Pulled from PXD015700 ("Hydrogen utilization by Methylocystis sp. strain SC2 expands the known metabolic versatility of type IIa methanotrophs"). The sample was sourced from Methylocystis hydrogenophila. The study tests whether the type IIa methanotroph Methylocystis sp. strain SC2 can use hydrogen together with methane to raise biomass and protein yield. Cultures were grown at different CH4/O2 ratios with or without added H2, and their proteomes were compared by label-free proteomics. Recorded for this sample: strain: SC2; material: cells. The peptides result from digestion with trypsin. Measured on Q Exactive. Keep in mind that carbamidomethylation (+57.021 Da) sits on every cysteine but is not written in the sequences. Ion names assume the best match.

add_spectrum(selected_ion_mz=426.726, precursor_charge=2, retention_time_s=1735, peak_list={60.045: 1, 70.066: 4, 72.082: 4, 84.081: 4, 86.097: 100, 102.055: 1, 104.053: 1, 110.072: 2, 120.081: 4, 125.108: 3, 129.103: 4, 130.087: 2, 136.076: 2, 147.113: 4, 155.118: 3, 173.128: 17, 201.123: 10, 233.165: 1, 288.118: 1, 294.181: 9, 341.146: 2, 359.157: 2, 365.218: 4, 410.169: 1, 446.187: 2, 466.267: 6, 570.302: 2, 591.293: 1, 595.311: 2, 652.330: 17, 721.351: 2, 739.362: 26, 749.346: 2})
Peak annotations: [(147.113, "y1 +K"), (294.181, "y2 +F"), (365.218, "y3 +A"), (466.267, "y4 +T"), (595.311, "y5 +E"), (652.330, "y6 +G"), (739.362, "y7 +S"), (201.123, "b2 +LS"), (129.103, "y1-H2O"), (130.087, "y1-NH3"), (721.351, "y7-H2O"), (173.128, "a2"), (288.118, "int(GET)"), (359.157, "int(GETA)"), (60.045, "immonium S"), (84.081, "immonium K-NH3"), (86.097, "immonium L/I"), (102.055, "immonium E"), (120.081, "immonium F")]
Peptide matches:
1. LSGETAFK (confident)
Mods: none; Molecular formula: C38H61N9O13; Bonds covered: 7 of 7; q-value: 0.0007; Order taken from the database: none